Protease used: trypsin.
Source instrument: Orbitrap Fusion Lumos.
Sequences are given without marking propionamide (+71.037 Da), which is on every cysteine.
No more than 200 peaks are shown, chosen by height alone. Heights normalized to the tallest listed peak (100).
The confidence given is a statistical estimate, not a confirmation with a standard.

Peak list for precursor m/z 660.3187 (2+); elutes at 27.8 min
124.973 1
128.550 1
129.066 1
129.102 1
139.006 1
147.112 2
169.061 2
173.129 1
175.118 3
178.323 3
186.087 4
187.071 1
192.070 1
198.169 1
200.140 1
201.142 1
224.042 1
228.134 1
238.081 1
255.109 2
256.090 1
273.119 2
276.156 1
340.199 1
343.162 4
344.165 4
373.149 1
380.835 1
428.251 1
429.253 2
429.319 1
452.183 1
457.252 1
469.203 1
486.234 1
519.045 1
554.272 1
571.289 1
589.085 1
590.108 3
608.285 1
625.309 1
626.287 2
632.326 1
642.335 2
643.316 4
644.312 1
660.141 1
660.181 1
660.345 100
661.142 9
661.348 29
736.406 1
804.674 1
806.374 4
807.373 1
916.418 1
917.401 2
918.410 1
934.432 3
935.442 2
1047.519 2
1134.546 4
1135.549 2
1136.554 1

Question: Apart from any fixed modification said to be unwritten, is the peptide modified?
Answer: Nope.

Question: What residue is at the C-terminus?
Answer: K, lysine.

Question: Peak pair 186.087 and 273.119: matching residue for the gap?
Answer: A gap of 87.032 fits serine (S), residue mass 87.032.

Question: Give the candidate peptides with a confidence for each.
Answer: GQSLQCNELEK
Probability: 0.99
Alternatives: none found

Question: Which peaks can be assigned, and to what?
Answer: 129.102 is y1-H2O; 147.112 is y1; 169.061 is b2-NH3; 186.087 is b2; 255.109 is b3-H2O; 256.090 is b3-NH3; 273.119 is b3; 276.156 is y2; 632.326 is y5; 806.374 is y6; 807.373 is y6 isotope; 916.418 is y7-H2O; 917.401 is y7-NH3; 918.410 is y7-NH3 isotope; 934.432 is y7; 935.442 is y7 isotope; 1047.519 is y8; 1134.546 is y9; 1135.549 is y9 isotope; 1136.554 is y9 2nd isotope

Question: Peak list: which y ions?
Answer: y1, y2, y5, y6, y7, y8 and y9.